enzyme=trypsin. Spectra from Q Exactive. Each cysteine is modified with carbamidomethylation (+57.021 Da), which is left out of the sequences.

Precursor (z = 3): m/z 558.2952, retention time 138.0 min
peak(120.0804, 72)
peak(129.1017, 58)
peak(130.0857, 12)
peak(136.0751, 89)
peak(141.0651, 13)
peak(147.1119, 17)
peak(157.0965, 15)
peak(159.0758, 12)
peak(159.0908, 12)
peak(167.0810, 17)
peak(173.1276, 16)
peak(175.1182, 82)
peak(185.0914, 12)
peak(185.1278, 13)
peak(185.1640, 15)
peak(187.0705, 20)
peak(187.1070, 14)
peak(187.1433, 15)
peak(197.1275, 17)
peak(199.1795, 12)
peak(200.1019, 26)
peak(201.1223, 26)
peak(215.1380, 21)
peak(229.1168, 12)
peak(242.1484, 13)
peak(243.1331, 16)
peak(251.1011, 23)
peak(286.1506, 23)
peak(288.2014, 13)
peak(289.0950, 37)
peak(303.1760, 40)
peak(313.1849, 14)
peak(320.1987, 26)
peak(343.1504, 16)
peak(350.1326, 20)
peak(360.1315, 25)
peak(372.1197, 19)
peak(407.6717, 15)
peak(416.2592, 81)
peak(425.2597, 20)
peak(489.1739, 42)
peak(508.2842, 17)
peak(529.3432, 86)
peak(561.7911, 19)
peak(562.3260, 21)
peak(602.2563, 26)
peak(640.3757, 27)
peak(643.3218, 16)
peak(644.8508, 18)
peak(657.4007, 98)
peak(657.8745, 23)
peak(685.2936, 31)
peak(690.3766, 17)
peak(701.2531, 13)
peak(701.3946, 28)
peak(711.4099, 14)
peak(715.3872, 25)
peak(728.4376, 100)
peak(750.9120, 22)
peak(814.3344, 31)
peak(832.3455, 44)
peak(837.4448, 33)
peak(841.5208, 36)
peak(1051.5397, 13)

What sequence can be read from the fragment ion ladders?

The precursor's neutral mass is 1671.864 Da, given m/z 558.2952 and charge 3+.

y-ion ladder, read starting at the C-terminus, from H2O plus a proton (19.018):
y1 175.1182: +156.1004 = R
y2 303.1760: +128.0578 = Q
y3 416.2592: +113.0832 = L/I
y4 529.3432: +113.0840 = L/I
y5 657.4007: +128.0575 = Q
y6 728.4376: +71.0369 = A
y7 841.5208: +113.0832 = L/I
Gap between the last y ion and the whole peptide (MH+): 831.35 = a gap, left open

b series, N-terminal end first, starting from the mass of a proton (1.007):
b2 289.0950: +288.0877 = perhaps C(+57.02) + Q (order unknown)
b3 360.1315: +71.0365 = A
b4 489.1739: +129.0424 = E
b5 602.2563: +113.0824 = L/I
b7 832.3455: +230.0892 = perhaps E + T, or M + V (order unknown)

So far the sequence reads [288.0877 Da]AEL[230.0892 Da]LAQLLQR, with masses in place of the unread parts. Read L as L or I.

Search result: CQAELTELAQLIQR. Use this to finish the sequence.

- C(cam)Q: calculated 288.089, observed 288.0877
- TE: calculated 230.090, observed 230.0892
Whole peptide: calculated 1671.861 Da, measured 1671.864.

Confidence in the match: almost certain
Identified fragments:
175.1182 y1
303.1760 y2
416.2592 y3
529.3432 y4
657.4007 y5
728.4376 y6
841.5208 y7
289.0950 b2
360.1315 b3
489.1739 b4
602.2563 b5
832.3455 b7
286.1506 y2-NH3
640.3757 y5-NH3
711.4099 y6-NH3
685.2936 b6-H2O
814.3344 b7-H2O
185.1278 int. LA
187.1433 int. LT-CO
197.1275 int. LT-H2O
200.1019 int. QA
215.1380 int. LT
242.1484 int. QL
243.1331 int. EL
313.1849 int. LAQ